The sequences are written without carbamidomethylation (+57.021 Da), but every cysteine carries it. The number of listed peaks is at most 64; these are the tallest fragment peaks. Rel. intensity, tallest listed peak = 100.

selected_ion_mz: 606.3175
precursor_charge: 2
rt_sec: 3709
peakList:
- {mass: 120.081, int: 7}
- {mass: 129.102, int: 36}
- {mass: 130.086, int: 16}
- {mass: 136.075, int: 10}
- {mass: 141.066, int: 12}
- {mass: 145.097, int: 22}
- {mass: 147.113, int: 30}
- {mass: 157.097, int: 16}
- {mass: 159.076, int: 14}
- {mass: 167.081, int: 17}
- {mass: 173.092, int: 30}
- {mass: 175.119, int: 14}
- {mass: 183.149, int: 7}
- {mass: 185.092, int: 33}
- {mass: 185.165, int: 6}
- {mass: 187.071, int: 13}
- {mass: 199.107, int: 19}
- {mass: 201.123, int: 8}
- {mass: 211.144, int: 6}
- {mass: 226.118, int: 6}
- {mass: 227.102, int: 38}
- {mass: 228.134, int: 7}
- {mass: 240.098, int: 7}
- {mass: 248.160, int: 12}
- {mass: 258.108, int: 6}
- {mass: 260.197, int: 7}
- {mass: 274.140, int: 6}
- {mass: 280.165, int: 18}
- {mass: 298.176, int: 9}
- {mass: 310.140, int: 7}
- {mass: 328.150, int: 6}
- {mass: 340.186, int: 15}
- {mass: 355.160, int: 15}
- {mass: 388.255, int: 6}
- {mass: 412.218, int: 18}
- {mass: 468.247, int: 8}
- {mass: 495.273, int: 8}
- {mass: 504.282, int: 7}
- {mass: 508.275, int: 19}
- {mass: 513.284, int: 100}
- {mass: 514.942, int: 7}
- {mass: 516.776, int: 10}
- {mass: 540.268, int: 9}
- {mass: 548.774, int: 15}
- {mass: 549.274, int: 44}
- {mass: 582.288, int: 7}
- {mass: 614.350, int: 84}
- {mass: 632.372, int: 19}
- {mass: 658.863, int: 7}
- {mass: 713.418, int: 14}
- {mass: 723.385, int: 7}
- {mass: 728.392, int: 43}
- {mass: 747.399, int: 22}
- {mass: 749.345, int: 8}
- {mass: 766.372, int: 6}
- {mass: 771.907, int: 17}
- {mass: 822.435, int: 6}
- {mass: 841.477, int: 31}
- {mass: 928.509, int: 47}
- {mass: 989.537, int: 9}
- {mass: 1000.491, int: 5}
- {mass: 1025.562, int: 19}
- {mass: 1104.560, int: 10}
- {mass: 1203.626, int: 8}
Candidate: ADPSLNPEQLK 0.99
Modifications: none
Formula: C52H86N14O19
Theoretical neutral mass: 1210.6194 Da
Error: +0.9 ppm
Species: Homo sapiens
Ion assignments: 147.113 = y1 | 260.197 = y2 | 388.255 = y3 | 614.350 = y5 | 728.392 = y6 | 841.477 = y7 | 928.509 = y8 | 1025.562 = y9 | 513.284 = y9^2 | 187.071 = b2 | 129.102 = y1-H2O | 130.086 = y1-NH3 | 504.282 = y9-H2O^2 | 159.076 = a2 | 280.165 = internal-PSL-H2O | 298.176 = internal-PSL | 355.160 = internal-PEQ | 412.218 = internal-PSLN | 468.247 = internal-PEQL

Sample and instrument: Organism(s): Homo sapiens. The sample: strain: LX-2; material: hepatic stellate cells (live-cell labeling); comparison: 10 µM DP-PT probe versus no-probe control. Protein digestion was performed with trypsin. The fragmentation method was HCD, and the measurements were made on Q Exactive.